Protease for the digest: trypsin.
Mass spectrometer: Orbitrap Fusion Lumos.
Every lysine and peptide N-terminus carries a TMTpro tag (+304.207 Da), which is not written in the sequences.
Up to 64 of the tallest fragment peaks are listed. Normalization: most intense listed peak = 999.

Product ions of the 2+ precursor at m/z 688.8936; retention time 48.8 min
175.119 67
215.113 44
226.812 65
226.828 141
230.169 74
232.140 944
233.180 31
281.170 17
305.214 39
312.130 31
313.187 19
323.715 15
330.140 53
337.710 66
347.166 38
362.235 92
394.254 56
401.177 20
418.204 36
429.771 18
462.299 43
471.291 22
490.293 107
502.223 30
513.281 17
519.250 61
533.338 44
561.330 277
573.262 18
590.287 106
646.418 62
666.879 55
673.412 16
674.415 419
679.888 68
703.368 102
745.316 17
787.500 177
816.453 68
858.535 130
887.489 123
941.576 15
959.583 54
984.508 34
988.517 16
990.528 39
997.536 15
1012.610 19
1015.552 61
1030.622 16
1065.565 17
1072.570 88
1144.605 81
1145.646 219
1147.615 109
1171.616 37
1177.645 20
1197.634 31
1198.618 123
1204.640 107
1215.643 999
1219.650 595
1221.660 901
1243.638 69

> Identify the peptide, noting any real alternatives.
{"GQAIIATADGR": "almost certain"}

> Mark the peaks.
ion	m/z
y(1)	175.119
y(2)-NH3	215.113
y(2)	232.140
cleaved tag	305.214
internal-QAI	313.187
y(3)-NH3	330.140
y(3)	347.166
b(1)	362.235
y(4)-NH3	401.177
y(4)	418.204
a(2)	462.299
b(2)	490.293
y(5)-NH3	502.223
y(5)	519.250
a(3)	533.338
b(3)	561.330
y(6)-NH3	573.262
y(6)	590.287
a(4)	646.418
b(4)	674.415
precursor-H2O^2	679.888
y(7)	703.368
b(5)	787.500
y(8)	816.453
b(6)	858.535
y(9)	887.489
b(7)-H2O	941.576
b(7)	959.583
y(10)-H2O	997.536
b(8)-H2O	1012.610
y(10)	1015.552
b(8)	1030.622
b(9)	1145.646

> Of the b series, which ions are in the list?
b1, b2, b3, b4, b5, b6, b7, b8 and b9.

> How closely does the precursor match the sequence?
Theory gives m/z 688.8945; the error is then -1.3 ppm.